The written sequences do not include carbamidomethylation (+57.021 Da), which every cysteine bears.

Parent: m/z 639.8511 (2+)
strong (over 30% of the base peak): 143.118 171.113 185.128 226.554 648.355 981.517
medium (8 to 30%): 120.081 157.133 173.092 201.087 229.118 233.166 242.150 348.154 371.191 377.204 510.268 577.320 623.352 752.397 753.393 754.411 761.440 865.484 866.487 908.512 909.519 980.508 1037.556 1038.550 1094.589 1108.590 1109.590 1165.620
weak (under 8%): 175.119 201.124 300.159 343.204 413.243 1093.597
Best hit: AVAEFIASLTEK 99%
Share of listed intensity explained: 56%
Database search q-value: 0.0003
Protein: Phosphoglycerate kinase (pgk, A0A1M7T5Y9)
Residues: 334-345
Protein's organism: Fervidobacterium gondwanense
Annotation: {"143.118": "a(2)", "171.113": "b(2)", "648.355": "y(6)", "1109.590": "y(10) isotope", "909.519": "y(8) isotope", "908.512": "y(8)", "242.150": "b(3)", "761.440": "y(7)", "577.320": "y(5)", "1108.590": "y(10)", "201.087": "AE internal", "173.092": "AE-CO internal", "377.204": "y(3)", "348.154": "AEF internal", "371.191": "b(4)", "120.081": "Imm-F", "1038.550": "y(9) isotope", "1037.556": "y(9)", "201.124": "SL internal"}
Looks chimeric with: LALDLEIATYR, 2+, precursor 639.36. Ions: y(1) 175.119, b(2) 185.128, b(4) 413.243, y(4) 510.268, y(5) 623.352, y(6) 752.397, y(7) 865.484, y(8) 980.508, y(9) 1093.597

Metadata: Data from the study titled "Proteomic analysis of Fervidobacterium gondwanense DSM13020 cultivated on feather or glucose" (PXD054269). The analysed material came from Fervidobacterium gondwanense DSM 13020. Recorded for this sample: strain: DSM 13020; genome: CP126501. The peptides come from proteins digested with trypsin. Acquisition was done on Orbitrap Exploris 480.